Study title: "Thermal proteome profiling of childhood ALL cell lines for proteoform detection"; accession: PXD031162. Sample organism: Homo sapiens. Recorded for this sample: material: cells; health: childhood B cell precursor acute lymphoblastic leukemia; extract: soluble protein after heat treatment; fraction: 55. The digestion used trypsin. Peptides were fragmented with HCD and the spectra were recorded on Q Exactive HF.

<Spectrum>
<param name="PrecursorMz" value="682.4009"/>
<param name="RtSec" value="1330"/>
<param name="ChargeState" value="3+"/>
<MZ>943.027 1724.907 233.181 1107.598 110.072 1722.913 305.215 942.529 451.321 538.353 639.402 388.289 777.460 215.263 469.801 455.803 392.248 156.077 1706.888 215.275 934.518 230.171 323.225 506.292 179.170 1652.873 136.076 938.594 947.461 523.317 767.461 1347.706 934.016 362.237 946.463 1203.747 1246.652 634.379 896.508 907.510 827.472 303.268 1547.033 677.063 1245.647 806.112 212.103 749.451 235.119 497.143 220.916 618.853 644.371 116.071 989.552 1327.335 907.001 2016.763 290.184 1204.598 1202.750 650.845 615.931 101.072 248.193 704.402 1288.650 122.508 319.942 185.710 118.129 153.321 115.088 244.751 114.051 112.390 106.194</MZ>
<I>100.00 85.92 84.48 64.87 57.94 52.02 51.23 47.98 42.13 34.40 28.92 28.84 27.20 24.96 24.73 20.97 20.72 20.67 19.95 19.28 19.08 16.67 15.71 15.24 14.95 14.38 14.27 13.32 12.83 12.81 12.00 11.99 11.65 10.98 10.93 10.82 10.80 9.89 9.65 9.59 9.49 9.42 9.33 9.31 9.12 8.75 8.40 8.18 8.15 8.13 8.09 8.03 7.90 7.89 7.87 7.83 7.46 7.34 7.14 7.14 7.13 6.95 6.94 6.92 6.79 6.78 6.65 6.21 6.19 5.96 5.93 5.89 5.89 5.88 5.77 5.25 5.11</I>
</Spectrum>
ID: [+304.2071]-SNK[+304.2071]PNEQTSK[+304.2071]
Confidence: 99%
Alternatives: none in contention
PTMs: a TMTpro tag on the N-terminus, a TMTpro tag on K3 and a TMTpro tag on K10
Molecular formula: C69[13C]21H152N18[15N]6O28
Protein: Breast cancer type 1 susceptibility protein (BRCA1, P38398)
Protein positions: 681-690
Measured neutral mass: 2044.181 Da
Fragment matches: 101.07 Imm-Q | 305.22 tag ion | 392.25 b1 | 451.32 y1 | 469.80 b3++ | 506.29 b2 | 538.35 y2 | 639.40 y3 | 749.45 y4-H2O | 767.46 y4 | 827.47 y9++ | 896.51 y5 | 938.59 b3 | 1107.60 y7